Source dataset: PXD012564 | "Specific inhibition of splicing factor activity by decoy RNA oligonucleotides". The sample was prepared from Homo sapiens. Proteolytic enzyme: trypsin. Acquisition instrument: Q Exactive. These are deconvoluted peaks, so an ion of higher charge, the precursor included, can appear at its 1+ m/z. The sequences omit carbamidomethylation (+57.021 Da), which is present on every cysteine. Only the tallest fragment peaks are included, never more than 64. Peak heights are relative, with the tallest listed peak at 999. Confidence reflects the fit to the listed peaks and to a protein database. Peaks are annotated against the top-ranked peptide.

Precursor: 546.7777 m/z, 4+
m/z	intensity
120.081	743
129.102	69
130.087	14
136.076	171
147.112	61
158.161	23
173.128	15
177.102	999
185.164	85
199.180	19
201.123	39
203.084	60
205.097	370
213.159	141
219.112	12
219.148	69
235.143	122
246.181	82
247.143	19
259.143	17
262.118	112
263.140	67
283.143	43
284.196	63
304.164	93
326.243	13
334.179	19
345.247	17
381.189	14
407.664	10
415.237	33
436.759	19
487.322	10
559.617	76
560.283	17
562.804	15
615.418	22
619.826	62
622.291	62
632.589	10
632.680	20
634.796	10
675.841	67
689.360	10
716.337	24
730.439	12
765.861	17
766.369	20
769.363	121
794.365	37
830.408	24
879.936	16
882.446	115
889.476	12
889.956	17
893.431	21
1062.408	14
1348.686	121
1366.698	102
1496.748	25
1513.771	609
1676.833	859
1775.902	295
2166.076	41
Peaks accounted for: 147.112 (y1 +K) | 246.181 (y2 +V) | 345.247 (y3 +V) | 173.128 (y3^2) | 487.322 (y5 +AA) | 615.418 (y6 +K) | 730.439 (y7 +D) | 436.759 (y9^2 +AA) | 562.804 (y11^2 +HD) | 619.826 (y12^2 +N) | 1366.698 (y13 +Q) | 1513.771 (y14 +F) | 1676.833 (y15 +Y) | 559.617 (y15^3) | 1775.902 (y16 +V) | 205.097 (b2 +GF) | 262.118 (b3 +G) | 129.102 (y1-H2O) | 130.087 (y1-NH3) | 1348.686 (y13-H2O) | 1496.748 (y14-NH3) | 830.408 (y15-NH3^2) | 879.936 (y16-NH3^2) | 177.102 (a2) | 219.148 (internal FV-CO) | 235.143 (internal VY-CO) | 247.143 (internal FV) | 263.140 (internal VY) | 304.164 (internal GFV) | 120.081 (imm(F)) | 136.076 (imm(Y))
Putative IDs:
1. GFGFVYFQNHDAADKAAVVK: confident
PTMs: none | Monoisotopic mass: 2183.0800 Da | Matched intensity: 81% | Cleavages seen: 15 of 19 | Precursor neutral mass: 2183.082 Da